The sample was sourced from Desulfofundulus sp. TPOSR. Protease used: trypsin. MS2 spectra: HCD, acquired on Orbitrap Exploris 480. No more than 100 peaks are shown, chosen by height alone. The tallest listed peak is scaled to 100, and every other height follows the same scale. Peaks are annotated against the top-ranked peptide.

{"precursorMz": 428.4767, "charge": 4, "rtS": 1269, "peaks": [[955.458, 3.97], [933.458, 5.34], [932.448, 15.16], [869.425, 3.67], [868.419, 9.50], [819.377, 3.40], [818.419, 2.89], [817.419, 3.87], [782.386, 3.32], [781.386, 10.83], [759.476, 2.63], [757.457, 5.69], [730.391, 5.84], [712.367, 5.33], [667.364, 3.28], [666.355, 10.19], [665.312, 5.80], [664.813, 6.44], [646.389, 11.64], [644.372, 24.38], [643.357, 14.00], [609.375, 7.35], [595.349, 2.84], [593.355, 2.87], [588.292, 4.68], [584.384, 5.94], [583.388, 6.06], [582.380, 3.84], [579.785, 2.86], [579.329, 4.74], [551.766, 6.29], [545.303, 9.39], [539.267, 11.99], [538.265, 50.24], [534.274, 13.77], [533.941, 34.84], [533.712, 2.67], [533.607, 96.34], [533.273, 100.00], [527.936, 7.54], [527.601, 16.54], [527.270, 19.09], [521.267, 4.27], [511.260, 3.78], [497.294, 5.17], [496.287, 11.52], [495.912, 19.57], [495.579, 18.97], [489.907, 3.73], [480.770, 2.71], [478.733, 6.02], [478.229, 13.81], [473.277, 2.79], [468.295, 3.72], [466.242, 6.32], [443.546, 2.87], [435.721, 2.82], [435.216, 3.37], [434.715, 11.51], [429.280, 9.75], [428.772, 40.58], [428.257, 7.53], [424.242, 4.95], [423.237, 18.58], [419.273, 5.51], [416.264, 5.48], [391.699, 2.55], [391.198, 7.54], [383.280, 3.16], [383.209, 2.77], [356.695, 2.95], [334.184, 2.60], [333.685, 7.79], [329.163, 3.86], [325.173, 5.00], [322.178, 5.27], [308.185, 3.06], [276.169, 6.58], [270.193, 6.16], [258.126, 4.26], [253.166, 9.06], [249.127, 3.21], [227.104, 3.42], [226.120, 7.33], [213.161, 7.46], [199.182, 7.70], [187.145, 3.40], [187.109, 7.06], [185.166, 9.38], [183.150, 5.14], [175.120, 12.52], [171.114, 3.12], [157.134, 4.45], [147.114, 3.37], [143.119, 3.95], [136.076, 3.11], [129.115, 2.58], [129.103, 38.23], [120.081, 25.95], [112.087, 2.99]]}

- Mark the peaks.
  y13 3+ 533.27 | y13 3+ isotope 533.61 | y4 538.27 | y13 3+ 2nd isotope 533.94 | immonium F 120.08 | y12 3+ isotope 495.91 | y12 3+ 495.58 | y3 423.24 | y8 2+ 478.23 | y13 3+ 3rd isotope 534.27 | y1 175.12 | y4 isotope 539.27 | int. LRPE 496.29 | y7 2+ 434.72 | y6 781.39 | y5 666.36 | y7 868.42 | y5 2+ 333.69 | a2 199.18 | y6 2+ 391.20 | b5 609.38 | y2 276.17 | y11 2+ 664.81 | y9 2+ 551.77 | int. LR 270.19 | y8 2+ isotope 478.73 | y11 2+ isotope 665.31 | int. LRPE isotope 497.29 | y5-NH3 2+ 325.17 | y3 isotope 424.24 | y8 955.46 | y7 isotope 869.43 | int. PE 227.10 | y7 2+ isotope 435.22 | y6 isotope 782.39 | y5 isotope 667.36 | int. FT 249.13 | b3 383.28 | immonium R-NH3 112.09 | y11 3+ 443.55 | y7 2+ 2nd isotope 435.72 | int. RPE 383.21 | y5 2+ isotope 334.18 | immonium R 129.12 | y6 2+ isotope 391.70

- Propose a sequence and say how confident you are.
  ILRPEFSSDKDFTR
Confidence in the match: 99%

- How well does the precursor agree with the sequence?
  The theoretical value, m/z 428.4757, yields a relative error of +2.3 ppm.

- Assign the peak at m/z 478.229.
  At m/z 478.229 the ion is y8 2+, which denotes the last 8 residues (SSDKDFTR), charge 2+.

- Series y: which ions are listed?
  y1, y2, y3, y4, y5, y6, y7, y8, y9, y11, y12 and y13.